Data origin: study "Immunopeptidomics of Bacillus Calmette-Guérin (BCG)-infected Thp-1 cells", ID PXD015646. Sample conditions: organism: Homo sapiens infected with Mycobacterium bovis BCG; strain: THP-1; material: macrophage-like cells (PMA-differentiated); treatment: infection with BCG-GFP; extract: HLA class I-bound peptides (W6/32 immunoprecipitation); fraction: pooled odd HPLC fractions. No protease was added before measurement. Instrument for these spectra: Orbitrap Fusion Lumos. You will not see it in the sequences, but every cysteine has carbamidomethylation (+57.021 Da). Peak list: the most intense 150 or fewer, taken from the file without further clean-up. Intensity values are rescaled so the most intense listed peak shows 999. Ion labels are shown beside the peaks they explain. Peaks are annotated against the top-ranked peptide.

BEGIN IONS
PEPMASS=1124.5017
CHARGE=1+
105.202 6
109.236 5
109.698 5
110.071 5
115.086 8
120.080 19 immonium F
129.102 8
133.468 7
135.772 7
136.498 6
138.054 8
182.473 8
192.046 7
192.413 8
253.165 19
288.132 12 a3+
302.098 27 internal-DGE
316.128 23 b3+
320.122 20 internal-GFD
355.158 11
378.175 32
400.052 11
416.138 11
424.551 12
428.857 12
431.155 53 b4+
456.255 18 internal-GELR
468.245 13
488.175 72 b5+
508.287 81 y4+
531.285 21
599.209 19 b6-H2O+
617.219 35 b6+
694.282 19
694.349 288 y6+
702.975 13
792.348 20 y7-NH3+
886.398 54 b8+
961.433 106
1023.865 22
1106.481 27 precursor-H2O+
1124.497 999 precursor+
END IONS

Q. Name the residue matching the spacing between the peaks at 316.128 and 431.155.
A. Gap: 115.027 | Match: aspartate (D) | Residue mass: 115.027

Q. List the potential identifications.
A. [Gln->pyro-Glu]-QGFDGELRGY
Estimated confidence: 99%

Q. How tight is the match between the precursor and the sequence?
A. The computed m/z is 1124.5007; the error is therefore +0.9 ppm.

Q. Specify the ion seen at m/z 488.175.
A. m/z 488.175: b5+, the first 5 residues (QGFDG), charge 1+.

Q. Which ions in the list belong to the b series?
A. b3, b4, b5, b6 and b8.

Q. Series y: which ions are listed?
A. y4 and y6.